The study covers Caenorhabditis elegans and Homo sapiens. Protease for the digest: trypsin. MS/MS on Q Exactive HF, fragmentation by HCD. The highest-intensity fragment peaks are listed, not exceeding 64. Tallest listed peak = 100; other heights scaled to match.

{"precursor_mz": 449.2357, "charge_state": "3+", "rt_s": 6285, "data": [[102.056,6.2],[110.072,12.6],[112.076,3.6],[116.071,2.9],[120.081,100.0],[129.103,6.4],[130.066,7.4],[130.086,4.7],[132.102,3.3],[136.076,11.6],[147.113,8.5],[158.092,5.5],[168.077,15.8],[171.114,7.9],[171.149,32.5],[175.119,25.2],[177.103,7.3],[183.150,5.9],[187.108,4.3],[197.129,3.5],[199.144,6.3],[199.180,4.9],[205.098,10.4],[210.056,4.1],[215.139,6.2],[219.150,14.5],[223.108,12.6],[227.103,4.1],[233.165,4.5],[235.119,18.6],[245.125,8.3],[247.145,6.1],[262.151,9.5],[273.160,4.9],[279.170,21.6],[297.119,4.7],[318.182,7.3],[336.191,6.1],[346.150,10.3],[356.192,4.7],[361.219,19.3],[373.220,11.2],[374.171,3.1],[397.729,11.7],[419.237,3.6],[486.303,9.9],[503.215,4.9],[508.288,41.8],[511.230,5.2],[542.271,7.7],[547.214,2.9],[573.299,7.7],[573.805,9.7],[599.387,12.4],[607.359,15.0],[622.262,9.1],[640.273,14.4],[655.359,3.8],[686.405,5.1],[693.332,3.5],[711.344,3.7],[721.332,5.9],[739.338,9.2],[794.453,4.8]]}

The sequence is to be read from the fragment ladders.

The neutral mass calculated from the precursor m/z 449.2357 and charge 3+ is 1344.685 Da.

The y series is read from the C-terminus and starts from water plus a proton (19.018):
y1 175.119: +156.101 = R
y2 262.151: +87.032 = S
y3 361.219: +99.068 = V
y4 508.288: +147.069 = F
y5 607.359: +99.071 = V
Step from the final y ion to the whole peptide (MH+): 738.33 = unidentified residues

b series (read from the N-terminus; start 1.007, a proton):
b2 235.119: +234.112 = a mass that would fit A + Y, or F + S, or H + P
b4 511.230: +276.111 = a mass that would fit E + F
b5 640.273: +129.043 = E
b6 739.338: +99.065 = V

Together the steps give (234.112 Da)(276.111 Da)EVVFVSR, with each open stretch written as its mass.

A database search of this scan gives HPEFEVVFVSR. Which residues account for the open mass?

- HP: calculated 234.112, observed 234.112
- EF: calculated 276.111, observed 276.111
Calculated mass 1344.683 Da; observed 1344.685 Da.

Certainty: very high
Marked peaks:
imm(E)	102.056
imm(H)	110.072
imm(F)	120.081
y1-NH3	158.092
int. VV-CO	171.149
y1	175.119
int. VS	187.108
int. VV	199.144
int. VF-CO	219.150
int. PE	227.103
b2	235.119
y2-NH3	245.125
int. VF	247.145
y2	262.151
b3-H2O	346.150
y3	361.219
int. PEF	374.171
int. PEFE	503.215
y4	508.288
b4	511.230
y5	607.359
b5-H2O	622.262
b5	640.273
a6	711.344
b6-H2O	721.332
b6	739.338